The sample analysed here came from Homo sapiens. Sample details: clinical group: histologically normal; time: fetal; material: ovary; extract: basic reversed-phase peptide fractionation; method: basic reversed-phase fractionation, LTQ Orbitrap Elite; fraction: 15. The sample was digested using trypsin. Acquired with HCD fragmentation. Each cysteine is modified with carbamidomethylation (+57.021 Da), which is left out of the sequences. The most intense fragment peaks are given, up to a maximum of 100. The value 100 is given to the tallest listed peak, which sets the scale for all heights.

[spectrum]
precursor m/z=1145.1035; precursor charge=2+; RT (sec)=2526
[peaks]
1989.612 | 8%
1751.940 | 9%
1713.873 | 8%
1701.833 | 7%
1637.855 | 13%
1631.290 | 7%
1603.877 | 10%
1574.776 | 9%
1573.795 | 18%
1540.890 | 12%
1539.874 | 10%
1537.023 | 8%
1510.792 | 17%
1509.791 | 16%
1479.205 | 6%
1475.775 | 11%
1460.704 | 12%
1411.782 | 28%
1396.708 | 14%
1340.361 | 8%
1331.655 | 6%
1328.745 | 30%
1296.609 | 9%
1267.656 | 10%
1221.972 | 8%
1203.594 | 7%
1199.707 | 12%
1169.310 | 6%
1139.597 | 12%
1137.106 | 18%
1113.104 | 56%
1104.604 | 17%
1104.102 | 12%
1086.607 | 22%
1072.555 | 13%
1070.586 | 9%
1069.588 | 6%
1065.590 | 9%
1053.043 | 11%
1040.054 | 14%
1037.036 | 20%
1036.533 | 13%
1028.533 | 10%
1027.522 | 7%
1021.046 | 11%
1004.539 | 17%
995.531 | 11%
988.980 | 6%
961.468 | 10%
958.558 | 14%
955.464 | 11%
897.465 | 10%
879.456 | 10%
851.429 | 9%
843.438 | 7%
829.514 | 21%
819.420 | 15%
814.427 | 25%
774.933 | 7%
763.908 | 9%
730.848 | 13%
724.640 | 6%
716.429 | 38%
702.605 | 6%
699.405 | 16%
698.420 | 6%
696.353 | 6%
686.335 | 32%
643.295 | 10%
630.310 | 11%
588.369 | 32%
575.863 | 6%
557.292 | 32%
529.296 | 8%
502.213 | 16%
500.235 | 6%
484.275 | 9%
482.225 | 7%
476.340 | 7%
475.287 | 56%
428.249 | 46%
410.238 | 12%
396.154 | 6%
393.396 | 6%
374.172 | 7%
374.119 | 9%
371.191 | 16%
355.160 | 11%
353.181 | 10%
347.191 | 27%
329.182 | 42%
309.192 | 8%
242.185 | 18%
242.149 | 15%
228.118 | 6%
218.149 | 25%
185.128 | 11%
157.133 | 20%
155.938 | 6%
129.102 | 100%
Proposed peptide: ALKDEEKM(ox)ELQEIQLKEAK (confidence 99%)
Theoretical neutral mass: 2288.1934 Da | Mass error: -0.4 ppm | Protein match: Tropomyosin alpha-3 chain (TPM3, P06753) | Organism: Homo sapiens | Residues the ladder does not order: A1-L2, A18-K19
Identified fragments: 129.102 [y1-H2O], 157.133 [a2], 185.128 [b2], 218.149 [y2], 242.149 [internal LQ], 242.185 [internal LK], 329.182 [y3-H2O], 347.191 [y3], 353.181 [internal ELQ-H2O], 371.191 [internal ELQ], 374.119 [internal DEE], 410.238 [b4-H2O], 428.249 [b4], 475.287 [y4], 484.275 [internal LQEI], 500.235 [internal ELQE], 502.213 [internal KDEE], 529.296 [a5], 557.292 [b5], 588.369 [y5], 686.335 [b6], 698.420 [y6-H2O], 699.405 [y6-NH3], 716.429 [y6], 730.848 [b12(2+)], 814.427 [b7], 829.514 [y7], 851.429 [b14(2+)], 897.465 [b8-CH4SO], 958.558 [y8], 961.468 [b8], 988.980 [y16(2+)], 1021.046 [y17-CH4SO(2+)], 1027.522 [b17-H2O(2+)], 1036.533 [b17(2+)], 1037.036 [b17(2+) iso1], 1053.043 [y17(2+)], 1069.588 [y9-NH3], 1086.607 [y9], 1113.104 [precursor-CH4SO(2+)], 1139.597 [b10-CH4SO], 1199.707 [y10], 1203.594 [b10], 1267.656 [b11-CH4SO], 1328.745 [y11], 1331.655 [b11], 1411.782 [y12-CH4SO], 1460.704 [b12], 1475.775 [y12], 1539.874 [y13-CH4SO], 1540.890 [y13-CH4SO iso1], 1573.795 [b13], 1603.877 [y13], 1701.833 [b14]